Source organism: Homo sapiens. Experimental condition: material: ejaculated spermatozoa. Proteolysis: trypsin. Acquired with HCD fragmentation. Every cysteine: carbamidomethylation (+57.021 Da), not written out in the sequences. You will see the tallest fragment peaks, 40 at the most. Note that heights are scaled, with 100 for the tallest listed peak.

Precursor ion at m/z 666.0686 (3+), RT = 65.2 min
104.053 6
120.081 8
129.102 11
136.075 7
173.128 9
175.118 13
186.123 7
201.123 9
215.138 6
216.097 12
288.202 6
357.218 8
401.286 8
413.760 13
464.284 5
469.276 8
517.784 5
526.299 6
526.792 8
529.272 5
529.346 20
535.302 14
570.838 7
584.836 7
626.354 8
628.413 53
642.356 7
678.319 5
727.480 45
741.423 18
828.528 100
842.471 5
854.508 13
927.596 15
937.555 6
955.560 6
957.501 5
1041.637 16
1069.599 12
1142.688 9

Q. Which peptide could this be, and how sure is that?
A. (+42.01)-SKRDIVLTNVTVVQLLR
Reliability: high, 98%
Alternative assignments: n/a

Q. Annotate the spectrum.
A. y7 at 828.53; y5 at 628.41; y6 at 727.48; y4 at 529.35; b6 at 741.42; y9 at 1041.64; y8 at 927.60; b9++ at 535.30; b7 at 854.51; y1 at 175.12; int. TN at 216.10; b9 at 1069.60; y10 at 1142.69; int. VT-CO at 173.13; int. VT at 201.12; b8-H2O++ at 469.28; b9-NH3++ at 526.79; b11-H2O++ at 626.35; y3 at 401.29; b10++ at 584.84; b5 at 642.36; b9-H2O++ at 526.30; b8 at 955.56; y2 at 288.20; int. LT at 215.14; b4 at 529.27

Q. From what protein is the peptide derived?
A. Glyceraldehyde-3-phosphate dehydrogenase, testis-specific (GAPDHS, O14556), residues 2 to 18.